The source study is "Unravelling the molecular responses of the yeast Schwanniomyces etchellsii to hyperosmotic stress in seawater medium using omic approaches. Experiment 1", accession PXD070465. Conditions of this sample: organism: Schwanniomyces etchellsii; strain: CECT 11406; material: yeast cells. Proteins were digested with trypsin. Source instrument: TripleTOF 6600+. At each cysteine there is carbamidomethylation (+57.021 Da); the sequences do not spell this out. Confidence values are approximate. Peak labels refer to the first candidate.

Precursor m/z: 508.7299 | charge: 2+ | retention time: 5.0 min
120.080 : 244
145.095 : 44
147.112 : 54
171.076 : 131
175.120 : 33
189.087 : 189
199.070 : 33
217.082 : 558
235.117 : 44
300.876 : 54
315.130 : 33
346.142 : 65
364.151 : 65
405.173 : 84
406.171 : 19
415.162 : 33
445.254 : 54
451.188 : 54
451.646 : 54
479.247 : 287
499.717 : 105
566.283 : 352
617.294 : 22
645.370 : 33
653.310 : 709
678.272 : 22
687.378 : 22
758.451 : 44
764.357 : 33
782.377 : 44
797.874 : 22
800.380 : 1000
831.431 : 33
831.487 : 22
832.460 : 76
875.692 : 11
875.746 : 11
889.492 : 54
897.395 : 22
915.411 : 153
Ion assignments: y1 (147.11); y5 (479.25); y6 (566.28); y7 (653.31); y8 (800.38); y9 (915.41); b2 (217.08); b3 (364.15); b4 (451.19); y8-H2O (782.38); y9-H2O (897.40); b2-H2O (199.07); b3-H2O (346.14); b7-H2O (678.27); a2 (189.09); precursor-H2O^2 (499.72); Imm-F (120.08)
Likeliest peptide: TDFSSGTSSK
ID confidence: 99%
Precursor mass error: -0.6 ppm
Share of listed intensity explained: 80%
Cleavages seen: 6 of 9
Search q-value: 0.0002